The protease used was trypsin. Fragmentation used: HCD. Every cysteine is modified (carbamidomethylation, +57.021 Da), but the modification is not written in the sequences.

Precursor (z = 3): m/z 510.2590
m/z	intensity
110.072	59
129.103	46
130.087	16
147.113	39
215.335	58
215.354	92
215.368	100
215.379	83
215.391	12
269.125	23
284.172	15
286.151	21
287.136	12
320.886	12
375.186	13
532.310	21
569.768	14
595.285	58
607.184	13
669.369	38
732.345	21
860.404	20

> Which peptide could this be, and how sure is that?
- ERPPDHQHSAQVK - 0.99

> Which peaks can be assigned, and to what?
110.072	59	H immonium
129.103	46	y1-H2O
130.087	16	y1-NH3
147.113	39	y1
215.335	58	none
215.354	92	none
215.368	100	none
215.379	83	none
215.391	12	none
269.125	23	b2-NH3
284.172	15	none
286.151	21	b2
287.136	12	internal SAQ
320.886	12	none
375.186	13	none
532.310	21	y5
569.768	14	none
595.285	58	b5
607.184	13	none
669.369	38	y6
732.345	21	b6
860.404	20	b7

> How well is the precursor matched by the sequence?
Since the calculated m/z is 510.2587, the error works out to +0.6 ppm.